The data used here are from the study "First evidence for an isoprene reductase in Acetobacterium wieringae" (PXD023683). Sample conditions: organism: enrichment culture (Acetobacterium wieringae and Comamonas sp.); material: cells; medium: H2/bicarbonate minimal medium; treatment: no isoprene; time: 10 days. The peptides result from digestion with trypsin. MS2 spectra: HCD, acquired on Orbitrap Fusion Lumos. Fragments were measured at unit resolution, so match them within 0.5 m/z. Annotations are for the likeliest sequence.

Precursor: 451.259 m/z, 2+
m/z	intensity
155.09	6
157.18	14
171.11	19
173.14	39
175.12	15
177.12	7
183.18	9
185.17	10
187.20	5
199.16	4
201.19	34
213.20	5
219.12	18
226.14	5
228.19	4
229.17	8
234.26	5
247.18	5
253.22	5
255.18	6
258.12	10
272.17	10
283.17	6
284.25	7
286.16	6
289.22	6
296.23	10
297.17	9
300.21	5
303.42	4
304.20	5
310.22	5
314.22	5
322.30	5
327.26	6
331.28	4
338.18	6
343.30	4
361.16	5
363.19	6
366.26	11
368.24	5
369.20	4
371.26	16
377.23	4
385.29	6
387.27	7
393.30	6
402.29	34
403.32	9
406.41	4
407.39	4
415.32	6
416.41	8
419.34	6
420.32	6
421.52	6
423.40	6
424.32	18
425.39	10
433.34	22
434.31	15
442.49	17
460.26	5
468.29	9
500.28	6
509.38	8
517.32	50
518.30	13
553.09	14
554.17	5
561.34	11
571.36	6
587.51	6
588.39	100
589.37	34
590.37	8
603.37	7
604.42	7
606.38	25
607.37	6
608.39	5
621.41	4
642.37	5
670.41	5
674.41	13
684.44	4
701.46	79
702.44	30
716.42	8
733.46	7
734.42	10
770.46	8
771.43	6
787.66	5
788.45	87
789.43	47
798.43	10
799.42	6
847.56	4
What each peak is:
y_1 175.12
y_2 289.22
y_3 402.29
y_4 517.32
y_5 588.39
y_6 701.46
y_7 788.45
b_2 201.19
b_3 314.22
y_1-H2O 157.18
y_2-NH3 272.17
y_5-NH3 571.36
y_6-NH3 684.44
y_7-H2O 770.46
b_2-H2O 183.18
b_3-H2O 296.23
a_2 173.14
prec-H2O++ 442.49
y_3 13C 403.32
y_4 13C 518.30
y_5 13C 589.37
y_6 13C 702.44
y_7 13C 789.43
Best candidate: LSLADINR [0.99]
Formula: C38H68N12O13; Theoretical neutral mass: 900.5029 Da; Backbone bonds with an ion: 7 of 7; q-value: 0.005; Neutral mass: 900.503 Da; Residues the ladder does not order: none